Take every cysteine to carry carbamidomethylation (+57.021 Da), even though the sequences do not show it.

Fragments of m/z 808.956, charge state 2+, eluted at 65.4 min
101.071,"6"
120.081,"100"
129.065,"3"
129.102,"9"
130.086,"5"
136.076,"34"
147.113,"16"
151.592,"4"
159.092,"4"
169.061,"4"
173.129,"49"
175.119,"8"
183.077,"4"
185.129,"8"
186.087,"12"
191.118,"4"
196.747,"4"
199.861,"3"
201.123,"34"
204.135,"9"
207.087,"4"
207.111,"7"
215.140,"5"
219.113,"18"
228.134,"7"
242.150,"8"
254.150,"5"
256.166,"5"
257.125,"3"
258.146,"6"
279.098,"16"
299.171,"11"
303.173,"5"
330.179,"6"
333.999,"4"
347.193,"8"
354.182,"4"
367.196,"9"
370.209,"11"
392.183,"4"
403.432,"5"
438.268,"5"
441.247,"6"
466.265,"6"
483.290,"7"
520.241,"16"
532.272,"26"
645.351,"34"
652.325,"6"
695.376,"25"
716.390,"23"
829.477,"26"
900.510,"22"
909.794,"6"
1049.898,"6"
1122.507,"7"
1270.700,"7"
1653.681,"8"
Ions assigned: 147.113 y_1 +K, 347.193 y_3 +AE, 532.272 y_5 +GQ, 645.351 y_6 +L, 716.390 y_7 +A, 829.477 y_8 +I, 900.510 y_9 +A, 201.123 b_2 +SL, 1270.700 b_13, 129.102 y_1-18, 130.086 y_1-17, 258.146 y_2-18, 330.179 b_3-18, 173.129 a_2, 185.129 internal LA, 186.087 internal AN, 191.118 internal FA-28, 219.113 internal FA, 228.134 internal NL, 242.150 internal ALG, 256.166 internal AIA, 257.125 internal AAN, 299.171 internal ANL, 370.209 internal AANL, 101.071 immonium Q, 120.081 immonium F
Candidate: SLFAANLAIALGQAEK
Posterior probability: 0.99
Modified residues: none | Explained intensity: 66% | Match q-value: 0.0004 | Protein: Flagellar synthesis regulator FleN (TPE_0146, S5ZJD3) | Protein positions: 16-31 | Observed mass: 1615.897 Da | Residues whose order the peaks leave open: S1-L2, F3-L7, G12-Q13, A14-E15
Probably co-isolated: YDLQISFVDAVYGK (2+, m/z 809.41): 204.135 y_2, 279.098 b_2, 367.196 y_3, 392.183 b_3, 466.265 y_4, 520.241 b_4, 652.325 y_6

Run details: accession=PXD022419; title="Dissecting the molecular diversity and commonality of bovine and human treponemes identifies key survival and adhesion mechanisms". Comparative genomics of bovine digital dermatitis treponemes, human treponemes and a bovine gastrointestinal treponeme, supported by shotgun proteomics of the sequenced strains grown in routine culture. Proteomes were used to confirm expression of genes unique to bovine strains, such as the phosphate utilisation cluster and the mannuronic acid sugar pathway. Sample details: organism: Treponema pedis; material: cell pellet. The peptides result from digestion with trypsin. The spectra were recorded on Q Exactive.